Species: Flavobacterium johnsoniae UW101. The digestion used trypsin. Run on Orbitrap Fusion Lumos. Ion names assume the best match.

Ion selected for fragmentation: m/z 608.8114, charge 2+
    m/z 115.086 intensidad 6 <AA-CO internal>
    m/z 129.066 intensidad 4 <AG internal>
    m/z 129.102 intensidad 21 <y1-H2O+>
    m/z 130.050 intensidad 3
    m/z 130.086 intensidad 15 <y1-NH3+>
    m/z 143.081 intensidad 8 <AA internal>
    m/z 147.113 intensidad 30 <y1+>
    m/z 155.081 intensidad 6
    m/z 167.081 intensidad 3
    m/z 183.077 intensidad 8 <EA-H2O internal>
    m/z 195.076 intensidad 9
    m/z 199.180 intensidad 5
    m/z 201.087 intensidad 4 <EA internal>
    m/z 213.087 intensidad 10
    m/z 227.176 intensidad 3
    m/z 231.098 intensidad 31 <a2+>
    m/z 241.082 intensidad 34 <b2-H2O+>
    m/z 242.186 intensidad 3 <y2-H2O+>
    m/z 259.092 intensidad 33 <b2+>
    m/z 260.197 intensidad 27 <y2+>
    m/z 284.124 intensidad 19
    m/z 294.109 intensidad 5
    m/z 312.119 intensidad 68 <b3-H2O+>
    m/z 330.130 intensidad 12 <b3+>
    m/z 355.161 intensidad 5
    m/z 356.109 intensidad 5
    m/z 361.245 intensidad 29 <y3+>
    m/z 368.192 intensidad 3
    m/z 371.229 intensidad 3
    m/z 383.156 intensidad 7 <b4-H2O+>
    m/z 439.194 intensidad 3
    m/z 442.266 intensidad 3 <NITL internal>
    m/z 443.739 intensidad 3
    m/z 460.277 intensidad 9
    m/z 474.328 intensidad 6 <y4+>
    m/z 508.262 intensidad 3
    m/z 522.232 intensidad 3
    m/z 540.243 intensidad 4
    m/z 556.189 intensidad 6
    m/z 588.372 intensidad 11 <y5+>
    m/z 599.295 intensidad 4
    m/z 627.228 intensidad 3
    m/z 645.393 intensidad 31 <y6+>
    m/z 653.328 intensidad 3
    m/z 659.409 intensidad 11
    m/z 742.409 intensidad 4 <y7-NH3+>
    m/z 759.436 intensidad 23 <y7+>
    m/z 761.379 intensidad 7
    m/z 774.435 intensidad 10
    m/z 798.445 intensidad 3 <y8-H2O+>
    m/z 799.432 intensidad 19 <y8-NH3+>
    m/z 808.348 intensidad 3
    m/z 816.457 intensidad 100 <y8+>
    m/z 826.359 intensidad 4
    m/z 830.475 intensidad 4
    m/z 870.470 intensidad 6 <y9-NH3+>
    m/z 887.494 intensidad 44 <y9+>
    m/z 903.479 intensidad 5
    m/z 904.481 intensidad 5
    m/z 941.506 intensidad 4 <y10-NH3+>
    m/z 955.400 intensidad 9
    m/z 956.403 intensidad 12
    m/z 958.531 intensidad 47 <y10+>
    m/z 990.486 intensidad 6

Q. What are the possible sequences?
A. EEAAGNGNITLK, probability 99%